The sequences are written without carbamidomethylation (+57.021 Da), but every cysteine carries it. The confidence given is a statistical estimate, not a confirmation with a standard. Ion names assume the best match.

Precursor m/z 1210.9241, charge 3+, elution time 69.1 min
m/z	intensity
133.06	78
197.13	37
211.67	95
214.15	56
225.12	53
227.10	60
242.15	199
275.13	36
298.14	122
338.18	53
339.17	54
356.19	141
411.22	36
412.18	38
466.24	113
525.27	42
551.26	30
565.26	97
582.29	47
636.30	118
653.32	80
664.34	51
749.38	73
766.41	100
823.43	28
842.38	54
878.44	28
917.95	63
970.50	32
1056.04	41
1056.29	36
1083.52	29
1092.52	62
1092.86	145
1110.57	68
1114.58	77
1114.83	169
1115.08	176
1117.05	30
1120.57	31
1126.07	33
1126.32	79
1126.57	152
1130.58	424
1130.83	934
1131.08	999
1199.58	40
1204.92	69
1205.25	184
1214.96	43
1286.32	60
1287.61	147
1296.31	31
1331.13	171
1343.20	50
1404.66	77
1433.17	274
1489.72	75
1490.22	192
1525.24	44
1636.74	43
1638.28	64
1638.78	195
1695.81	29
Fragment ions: 466.24: y4, 842.38: y8, 1083.52: y10 +LQ, 1636.74: y15, 1117.05: y21++, 1287.61: y24++ +PED, 1331.13: y25++ +S, 1404.66: y26++ +F, 1433.17: y27++ +G, 1489.72: y28++ +L, 1525.24: y29++ +A, 1638.28: y31++ +PE, 1092.52: y31+++, 242.15: b2 +QL, 356.19: b3 +N, 582.29: b5 +PE, 653.32: b6 +A, 766.41: b7 +L, 823.43: b8 +G, 970.50: b9 +F, 225.12: b2-NH3, 338.18: b3-H2O, 339.17: b3-NH3, 565.26: b5-NH3, 636.30: b6-NH3, 749.38: b7-NH3, 214.15: a2, 1204.92: p-H2O+++, 1205.25: p-NH3+++, 298.14: internal-PEA, 411.22: internal-PEAL, 412.18: internal-NPEA, 1092.86: y31+++ 13C, 1490.22: y28++ 13C, 1638.78: y31++ 13C
Top candidate: QLNPEALGFSPEDAVEALISNSHQLQGGFDGYAR
Assignment confidence: highly likely, 90%
Mods: none; Protein's organism: Homo sapiens; Measured neutral mass: 3629.750 Da

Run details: The sample derives from Homo sapiens. Recorded for this sample: strain: U2OS; material: cells; extract: SUMO-modified peptides enriched; method: Q Exactive HF, fractionated; fraction: fraction 5. Fragmentation was carried out by HCD.